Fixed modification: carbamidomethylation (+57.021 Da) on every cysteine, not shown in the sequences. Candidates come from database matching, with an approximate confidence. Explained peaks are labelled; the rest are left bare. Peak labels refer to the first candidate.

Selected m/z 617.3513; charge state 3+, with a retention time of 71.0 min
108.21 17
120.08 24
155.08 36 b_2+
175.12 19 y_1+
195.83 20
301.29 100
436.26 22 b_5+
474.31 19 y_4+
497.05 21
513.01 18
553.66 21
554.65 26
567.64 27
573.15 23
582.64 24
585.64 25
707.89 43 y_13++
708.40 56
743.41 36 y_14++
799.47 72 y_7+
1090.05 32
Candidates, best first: {"PGPLAPGPHQVPLDLVSR": "90%"}
Mods: none
Error: +6.0 ppm
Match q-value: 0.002
Source protein: Interleukin-17B (IL17B, Q9UHF5)
Taxon: Homo sapiens
Measured neutral mass: 1849.032 Da
Stretches of unproven order: P1-G2, P3-L4, P6-V11, P12-D14, L15-S17

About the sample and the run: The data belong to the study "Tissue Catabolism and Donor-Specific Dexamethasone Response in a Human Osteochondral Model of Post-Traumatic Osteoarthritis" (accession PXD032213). This sample is of Homo sapiens origin. Sample details: material: articular cartilage; clinical group: normal (Collins grade 0-1); treatment: no treatment; time: 21 days culture; medium: low-glucose phenol red-free DMEM. Proteins were cut into peptides with trypsin. Fragmentation was carried out by HCD, with Q Exactive HF-X as the instrument.